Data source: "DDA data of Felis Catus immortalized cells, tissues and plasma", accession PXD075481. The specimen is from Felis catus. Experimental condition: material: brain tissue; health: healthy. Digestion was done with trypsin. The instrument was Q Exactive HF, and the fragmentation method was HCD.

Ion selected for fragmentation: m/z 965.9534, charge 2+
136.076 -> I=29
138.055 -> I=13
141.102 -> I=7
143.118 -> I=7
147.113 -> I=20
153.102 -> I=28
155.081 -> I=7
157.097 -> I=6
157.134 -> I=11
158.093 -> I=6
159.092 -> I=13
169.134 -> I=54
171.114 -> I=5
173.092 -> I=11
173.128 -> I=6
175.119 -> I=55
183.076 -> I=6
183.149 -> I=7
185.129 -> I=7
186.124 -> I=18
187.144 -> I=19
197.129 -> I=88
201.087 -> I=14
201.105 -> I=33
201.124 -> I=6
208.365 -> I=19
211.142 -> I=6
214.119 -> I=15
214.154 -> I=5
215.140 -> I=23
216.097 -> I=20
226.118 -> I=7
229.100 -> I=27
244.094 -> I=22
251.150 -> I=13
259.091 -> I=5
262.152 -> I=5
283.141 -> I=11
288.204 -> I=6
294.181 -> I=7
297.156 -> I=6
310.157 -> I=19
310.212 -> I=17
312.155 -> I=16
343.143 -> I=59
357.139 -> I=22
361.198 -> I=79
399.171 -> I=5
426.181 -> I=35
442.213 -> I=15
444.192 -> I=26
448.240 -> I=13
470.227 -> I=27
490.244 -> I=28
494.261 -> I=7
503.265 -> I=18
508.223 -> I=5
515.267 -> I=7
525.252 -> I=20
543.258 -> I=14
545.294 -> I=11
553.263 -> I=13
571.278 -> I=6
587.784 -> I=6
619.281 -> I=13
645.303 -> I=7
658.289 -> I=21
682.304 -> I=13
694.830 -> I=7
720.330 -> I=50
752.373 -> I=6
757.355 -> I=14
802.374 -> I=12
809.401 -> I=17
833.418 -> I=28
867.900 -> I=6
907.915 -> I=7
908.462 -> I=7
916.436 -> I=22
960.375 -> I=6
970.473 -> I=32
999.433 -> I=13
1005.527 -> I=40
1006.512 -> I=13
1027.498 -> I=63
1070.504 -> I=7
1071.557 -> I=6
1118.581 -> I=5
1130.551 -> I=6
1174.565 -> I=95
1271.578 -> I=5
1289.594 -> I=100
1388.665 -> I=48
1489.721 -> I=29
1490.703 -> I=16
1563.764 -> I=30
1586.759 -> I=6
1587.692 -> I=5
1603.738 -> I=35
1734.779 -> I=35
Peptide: VPMNTVDFGHITEEWR (prob. 99%)
Modified residues: none | Elemental formula: C86H127N23O26S | Mass error: -6.3 ppm | Measured neutral mass: 1929.892 Da
What each peak is:
158.093,y1-NH3
159.092,imm W
169.134,a2
173.128,int(TV-CO)
175.119,y1
187.144,int(IT-CO)
197.129,b2
201.105,int(PM-CO)
201.124,int(TV)
215.140,int(IT)
216.097,int(NT)
229.100,int(PM)
251.150,int(HI)
259.091,int(EE)
310.157,b3-H2O
343.143,int(PMN)
361.198,y2
442.213,b4
444.192,int(PMNT)
490.244,y3
515.267,a5
525.252,b5-H2O
543.258,b5
587.784,y9++
619.281,y4
645.303,y10++
658.289,int(PMNTVD)
694.830,y11++
720.330,y5
757.355,b7
802.374,y13++
833.418,y6
867.900,y14++
907.915,y15-NH3++
916.436,y15++
970.473,y7
1027.498,y8
1174.565,y9
1271.578,y10-H2O
1289.594,y10
1388.665,y11
1489.721,y12
1603.738,y13
1734.779,y14